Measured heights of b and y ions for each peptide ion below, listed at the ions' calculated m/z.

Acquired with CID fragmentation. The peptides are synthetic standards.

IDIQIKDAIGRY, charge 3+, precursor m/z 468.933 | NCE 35
	588.840  100 (y10 2+)
	646.354  49 (y11 2+)
	395.204  19 (y3)
	532.298  15 (y9 2+)
	229.118  10 (b2)
	508.288  10 (y4)
	694.352  7 (y6)
	411.727  6 (y7 2+)
	897.504  6 (b8)
	413.737  5 (b7 2+)
	449.256  5 (b8 2+)
	583.345  5 (b5)
	579.325  4 (y5)
	612.359  4 (b11 2+)
	356.224  3 (b6 2+)
	254.648  2 (y4 2+)
	342.202  2 (b3)
	505.798  2 (b9 2+)
	711.440  2 (b6)
	826.467  1 (b7)

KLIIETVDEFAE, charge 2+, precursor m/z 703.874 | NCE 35
	630.348  100 (b11 2+)
	1188.651  54 (b10)
	1259.688  41 (b11)
	594.829  36 (b10 2+)
	1041.583  35 (b9)
	797.513  34 (b7)
	597.397  28 (b5)
	468.354  25 (b4)
	610.235  22 (y5)
	939.394  20 (y8)
	810.352  17 (y7)
	1052.478  17 (y9)
	355.270  11 (b3)
	912.540  11 (b8)
	219.098  9 (y2)
	366.166  9 (y3)
	521.295  6 (b9 2+)
	495.209  5 (y4)
	242.186  2 (b2)
	456.774  2 (b8 2+)
	1165.562  2 (y10)
	399.260  1 (b7 2+)

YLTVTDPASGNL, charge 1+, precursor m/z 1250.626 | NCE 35
	558.288  100 (y6)
	1119.532  69 (b11)
	673.315  30 (y7)
	974.479  27 (y10)
	948.467  26 (b9)
	774.363  24 (y8)
	1005.489  24 (b10)
	861.435  22 (b8)
	873.431  14 (y9)
	693.345  10 (b6)
	790.398  4 (b7)
	1087.563  2 (y11)

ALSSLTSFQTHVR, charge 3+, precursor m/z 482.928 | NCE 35
	631.828  100 (y11 2+)
	185.128  7 (b2)
	588.312  7 (y10 2+)
	544.796  5 (y9 2+)
	472.277  3 (b5)
	437.730  2 (y7 2+)
	488.254  2 (y8 2+)
	394.214  1 (y6 2+)

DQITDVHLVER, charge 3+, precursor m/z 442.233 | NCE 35
	541.304  100 (y9 2+)
	484.762  34 (y8 2+)
	244.093  20 (b2)
	376.724  20 (y6 2+)
	357.177  6 (b3)
	434.238  3 (y7 2+)
	573.251  3 (b5)
	327.190  2 (y5 2+)
	405.193  1 (b7 2+)
	516.314  1 (y4)

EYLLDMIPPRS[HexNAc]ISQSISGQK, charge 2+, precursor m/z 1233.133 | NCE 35
	1587.834  100 (y13)
	916.483  39 (y15 2+)
	794.420  22 (y13 2+)
	765.349  19 (b6)
	878.433  14 (b7)
	747.400  12 (y7)
	1067.540  11 (b17 2+)
	816.421  10 (b12 2+)
	834.432  10 (y8)
	619.341  8 (y6)
	1030.538  8 (y17 2+)
	419.225  7 (y4)
	1168.612  7 (y19 2+)
	1087.080  6 (y18 2+)
	634.308  5 (b5)
	1846.926  5 (b14)
	1490.781  4 (y12)
	1631.835  4 (b12)
	1700.918  4 (y14)
	850.963  3 (y14 2+)
	973.996  3 (y16 2+)
	406.197  2 (b3)
	519.281  2 (b4)
	532.309  2 (y5)
	947.516  2 (y9)
	1393.728  2 (y11)
	1718.867  2 (b13)
	1831.958  2 (y15)
	975.486  1 (b8)
	1933.958  1 (b15)
	1946.985  1 (y16)

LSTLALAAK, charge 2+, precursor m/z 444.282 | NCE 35
	687.440  100 (y7)
	201.123  38 (b2)
	473.308  38 (y5)
	415.255  25 (b4)
	586.392  25 (y6)
	387.740  19 (y8 2+)
	774.472  19 (y8)
	344.224  12 (y7 2+)
	402.271  12 (y4)
	289.187  6 (y3)

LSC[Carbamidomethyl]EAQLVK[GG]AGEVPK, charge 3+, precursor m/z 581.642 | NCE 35
	771.901  100 (y13 2+)
	421.740  36 (y7 2+)
	600.335  27 (y6)
	815.417  27 (y14 2+)
	529.298  24 (y5)
	471.274  22 (y8 2+)
	842.473  18 (y7)
	802.376  15 (b7)
	244.166  14 (y2)
	627.364  14 (y11 2+)
	901.445  14 (b8)
	527.816  12 (y9 2+)
	691.886  12 (y12 2+)
	343.234  10 (y3)
	689.292  9 (b6)
	700.846  7 (b12 2+)
	201.123  5 (b2)
	572.295  5 (b9 2+)
	472.277  4 (y4)
	561.234  4 (b5)
	490.197  3 (b4)
	941.541  3 (y8)
	361.154  2 (b3)
	750.380  2 (b13 2+)
	798.906  2 (b14 2+)
	607.814  1 (b10 2+)
	636.324  1 (b11 2+)
	1054.625  1 (y9)

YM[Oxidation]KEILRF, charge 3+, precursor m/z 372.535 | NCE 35
	435.271  100 (y3)
	476.768  42 (y7 2+)
	341.167  30 (b5 2+)
	403.250  25 (y6 2+)
	322.187  21 (y2)
	548.355  18 (y4)
	284.625  15 (b4 2+)
	475.760  12 (b7 2+)
	568.244  10 (b4)
	274.681  8 (y4 2+)
	311.106  8 (b2)
	166.086  7 (y1)
	218.139  6 (y3 2+)
	397.709  3 (b6 2+)
	439.201  3 (b3)
	677.398  2 (y5)
	681.328  2 (b5)
	220.104  1 (b3 2+)